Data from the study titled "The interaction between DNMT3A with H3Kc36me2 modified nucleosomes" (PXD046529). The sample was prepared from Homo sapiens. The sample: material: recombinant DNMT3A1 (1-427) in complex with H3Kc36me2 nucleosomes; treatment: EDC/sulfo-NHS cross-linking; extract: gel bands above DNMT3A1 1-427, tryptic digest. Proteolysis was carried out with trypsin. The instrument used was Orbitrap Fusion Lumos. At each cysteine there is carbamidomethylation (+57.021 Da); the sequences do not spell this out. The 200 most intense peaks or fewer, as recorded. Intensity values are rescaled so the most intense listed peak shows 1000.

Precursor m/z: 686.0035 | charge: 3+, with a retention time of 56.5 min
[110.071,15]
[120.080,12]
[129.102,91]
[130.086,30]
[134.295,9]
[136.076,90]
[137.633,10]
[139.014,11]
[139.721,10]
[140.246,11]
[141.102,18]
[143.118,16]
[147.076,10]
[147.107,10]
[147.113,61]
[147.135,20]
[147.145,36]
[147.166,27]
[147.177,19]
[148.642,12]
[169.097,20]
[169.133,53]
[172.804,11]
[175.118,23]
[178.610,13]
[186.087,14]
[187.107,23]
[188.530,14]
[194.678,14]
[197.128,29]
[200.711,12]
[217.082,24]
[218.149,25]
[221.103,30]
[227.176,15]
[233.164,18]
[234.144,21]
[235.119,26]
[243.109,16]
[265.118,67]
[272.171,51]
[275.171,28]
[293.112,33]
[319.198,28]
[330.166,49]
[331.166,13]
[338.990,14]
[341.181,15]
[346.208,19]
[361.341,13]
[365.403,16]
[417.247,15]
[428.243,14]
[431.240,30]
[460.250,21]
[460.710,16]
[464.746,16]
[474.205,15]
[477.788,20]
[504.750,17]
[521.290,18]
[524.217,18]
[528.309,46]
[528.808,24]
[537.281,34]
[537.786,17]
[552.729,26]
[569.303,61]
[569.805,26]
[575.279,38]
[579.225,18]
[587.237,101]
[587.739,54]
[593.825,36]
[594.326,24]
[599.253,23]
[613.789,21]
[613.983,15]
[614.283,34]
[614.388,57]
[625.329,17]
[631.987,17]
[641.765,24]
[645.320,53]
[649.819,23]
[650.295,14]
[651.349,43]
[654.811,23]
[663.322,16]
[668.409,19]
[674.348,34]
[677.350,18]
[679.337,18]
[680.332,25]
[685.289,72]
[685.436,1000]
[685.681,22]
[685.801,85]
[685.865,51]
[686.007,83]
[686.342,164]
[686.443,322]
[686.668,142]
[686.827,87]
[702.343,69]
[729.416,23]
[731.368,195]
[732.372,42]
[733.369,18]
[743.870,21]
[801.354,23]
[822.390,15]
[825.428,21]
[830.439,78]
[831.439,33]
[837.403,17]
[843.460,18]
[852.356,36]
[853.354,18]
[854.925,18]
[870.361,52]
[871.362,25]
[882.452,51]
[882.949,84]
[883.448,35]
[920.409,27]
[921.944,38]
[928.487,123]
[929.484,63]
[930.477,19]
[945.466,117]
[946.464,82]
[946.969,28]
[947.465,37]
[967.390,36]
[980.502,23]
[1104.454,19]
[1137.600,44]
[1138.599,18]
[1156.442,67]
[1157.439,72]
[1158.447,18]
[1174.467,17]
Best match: YENGKYDIKDVGVDNAGAK
Reliability: near certain
Precursor error: -1.1 ppm
Share of listed intensity explained: 31%
Bond coverage: 14 of 18
Source protein: Maltose/maltodextrin-binding periplasmic protein (malE, P0AEX9)
Position in protein: 197-215
Organism: Escherichia coli
Neutral mass: 2054.989 Da
Stretches of unproven order: Y1-E2, G4-D7
Ions assigned: 147.113 is y1, 218.149 is y2, 275.171 is y3, 346.208 is y4, 460.250 is y5, 575.279 is y6, 674.348 is y7, 731.368 is y8, 830.439 is y9, 945.466 is y10, 537.281 is y11^2, 593.825 is y12^2, 825.428 is y16^2, 882.452 is y17^2, 293.112 is b2, 870.361 is b7, 613.789 is b10^2, 663.322 is b11^2, 129.102 is y1-18, 130.086 is y1-17, 852.356 is b7-18, 654.811 is b11-17^2, 265.118 is a2, 680.332 is prec-17^3, 686.007 is prec^3, 243.109 is int NAG, 136.076 is Imm-Y, 537.786 is y11^2+i, 594.326 is y12^2+i, 686.342 is prec^3+i, 732.372 is y8+i, 733.369 is y8+2i, 831.439 is y9+i, 853.354 is b7-18+i, 871.362 is b7+i, 882.949 is y17^2+i, 883.448 is y17^2+2i, 946.464 is y10+i, 947.465 is y10+2i